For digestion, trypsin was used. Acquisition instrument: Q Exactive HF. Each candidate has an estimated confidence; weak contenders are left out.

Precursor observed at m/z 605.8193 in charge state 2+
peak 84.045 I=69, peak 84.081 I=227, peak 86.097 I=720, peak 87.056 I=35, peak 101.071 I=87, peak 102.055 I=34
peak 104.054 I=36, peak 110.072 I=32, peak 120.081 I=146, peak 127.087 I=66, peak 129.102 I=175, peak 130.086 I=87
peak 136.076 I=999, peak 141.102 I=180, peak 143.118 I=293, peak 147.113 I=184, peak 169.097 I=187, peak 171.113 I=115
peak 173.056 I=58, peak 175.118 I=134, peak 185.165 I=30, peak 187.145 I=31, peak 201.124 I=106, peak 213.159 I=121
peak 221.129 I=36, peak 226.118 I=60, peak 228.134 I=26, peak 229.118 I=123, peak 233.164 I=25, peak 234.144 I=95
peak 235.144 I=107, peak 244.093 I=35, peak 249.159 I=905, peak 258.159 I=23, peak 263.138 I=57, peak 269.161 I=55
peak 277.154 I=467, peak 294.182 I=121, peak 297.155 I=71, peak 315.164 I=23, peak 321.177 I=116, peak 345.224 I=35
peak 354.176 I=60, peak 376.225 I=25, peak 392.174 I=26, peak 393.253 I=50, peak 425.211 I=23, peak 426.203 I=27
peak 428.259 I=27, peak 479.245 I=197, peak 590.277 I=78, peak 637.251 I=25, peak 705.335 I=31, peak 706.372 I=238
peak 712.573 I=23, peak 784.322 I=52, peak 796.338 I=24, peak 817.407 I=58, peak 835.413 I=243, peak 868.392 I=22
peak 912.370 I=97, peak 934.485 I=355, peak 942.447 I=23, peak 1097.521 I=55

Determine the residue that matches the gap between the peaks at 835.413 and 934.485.
Delta = 99.072; match: valine (V) (residue mass 99.068).

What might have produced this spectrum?
LYVEVQSASSK, near certain, 99%

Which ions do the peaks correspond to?
y1 147.113, y2 234.144, y3 321.177, y5 479.245, y7 706.372, y8 835.413, y9 934.485, b2 277.154, b3 376.225, y1-H2O 129.102, y1-NH3 130.086, y6-NH3 590.277, y8-H2O 817.407, a2 249.159, internal VE-CO 201.124, internal VQ 228.134, internal VE 229.118, internal YV-CO 235.144, internal YV 263.138, internal VQS-H2O 297.155, internal VQS 315.164, imm(E-H2O) 84.045, imm(K-NH3) 84.081, imm(L/I) 86.097, imm(Q) 101.071, imm(E) 102.055, imm(Y) 136.076

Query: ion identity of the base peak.
The ion imm(Y) gives the peak at m/z 136.076; it corresponds to the immonium ion of tyrosine.

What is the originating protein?
Uncharacterized protein (LOC100820475, I1MY41), residues 479 to 489 (shared; other genes: 1).

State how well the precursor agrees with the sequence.
Calculated m/z 605.8193 implies an error of -0.1 ppm.

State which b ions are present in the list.
b2 and b3.